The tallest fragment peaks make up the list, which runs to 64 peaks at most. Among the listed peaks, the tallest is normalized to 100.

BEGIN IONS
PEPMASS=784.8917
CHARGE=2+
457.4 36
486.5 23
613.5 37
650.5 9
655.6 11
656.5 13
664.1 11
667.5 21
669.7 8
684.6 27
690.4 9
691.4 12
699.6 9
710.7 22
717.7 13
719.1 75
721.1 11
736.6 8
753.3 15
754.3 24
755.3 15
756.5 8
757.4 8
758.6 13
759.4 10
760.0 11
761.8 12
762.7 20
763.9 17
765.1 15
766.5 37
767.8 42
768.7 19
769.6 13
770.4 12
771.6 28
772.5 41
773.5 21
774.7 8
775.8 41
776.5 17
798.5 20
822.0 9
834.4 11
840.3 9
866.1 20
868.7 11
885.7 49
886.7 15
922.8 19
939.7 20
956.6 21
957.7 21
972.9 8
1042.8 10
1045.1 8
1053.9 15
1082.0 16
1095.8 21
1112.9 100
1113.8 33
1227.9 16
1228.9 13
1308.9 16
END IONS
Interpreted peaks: 613.5 y(5), 684.6 y(6), 798.5 y(7), 885.7 y(8), 1112.9 y(10), 1227.9 y(11), 664.1 y(12)^2, 699.6 y(13)^2, 771.6 b(8), 956.6 b(10), 1308.9 b(13), 719.1 b(14)^2, 457.4 y(4) or b(5), 667.5 b(7)-NH3 or y(6)-NH3, 775.8 prec-H2O^2, 886.7 y(8) M+1, 1113.8 y(10) M+1, 1228.9 y(11) M+1
Possible identities:
#1 GNAVDNLSNARPVQN	99%
Mods: none | Formula: C63H105N23O24 | Monoisotopic mass: 1567.7703 Da | Error: -0.9 ppm | Intensity explained: 44% | Backbone bonds with an ion: 10 of 14 | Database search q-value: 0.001 | Neutral mass: 1567.769 Da | Specificity: one end was not made by the enzyme

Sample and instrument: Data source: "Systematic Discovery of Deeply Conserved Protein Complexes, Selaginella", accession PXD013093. Material from Selaginella moellendorffii was analysed. The proteins had been digested by trypsin. The instrument was Orbitrap Fusion Lumos. MS2 resolution: low (0.5 m/z tolerance).